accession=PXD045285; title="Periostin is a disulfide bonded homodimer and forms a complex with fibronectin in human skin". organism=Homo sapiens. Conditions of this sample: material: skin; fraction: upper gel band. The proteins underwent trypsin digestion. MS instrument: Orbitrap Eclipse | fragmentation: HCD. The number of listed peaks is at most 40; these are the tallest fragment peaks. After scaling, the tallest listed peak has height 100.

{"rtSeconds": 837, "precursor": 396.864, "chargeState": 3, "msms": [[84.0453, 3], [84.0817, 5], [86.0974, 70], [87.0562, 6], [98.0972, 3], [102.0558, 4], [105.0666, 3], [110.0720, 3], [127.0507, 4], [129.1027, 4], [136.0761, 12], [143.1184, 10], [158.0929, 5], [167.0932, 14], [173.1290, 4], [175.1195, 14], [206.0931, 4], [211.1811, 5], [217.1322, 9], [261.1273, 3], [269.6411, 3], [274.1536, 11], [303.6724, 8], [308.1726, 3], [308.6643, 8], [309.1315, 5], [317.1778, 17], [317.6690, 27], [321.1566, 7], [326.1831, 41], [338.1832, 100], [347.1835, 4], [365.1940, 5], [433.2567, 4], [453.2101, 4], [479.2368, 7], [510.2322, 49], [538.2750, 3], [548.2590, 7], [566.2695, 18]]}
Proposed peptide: GIH(cam)NSIGDYR
Certainty: weak, 50%
Alternatives: (cam)-GIHNSIGDYR (very weak, 20%)
The doubt is over which residue is modified.
Observed mass: 1187.570 Da
Interpreted peaks for the leading candidate:
y2: 338.1832
L/I immonium: 86.0974
y4: 510.2322
b5: 566.2695
y1: 175.1195
Y immonium: 136.0761
a2: 143.1184
y2-NH3: 321.1566
b5-H2O: 548.2590
b4: 479.2368
N immonium: 87.0562
b3: 365.1940
internal H(cam)N: 309.1315
y1-NH3: 158.0929
y3: 453.2101
b3-H2O: 347.1835
a5: 538.2750
H immonium: 110.0720
internal IH(cam): 308.1726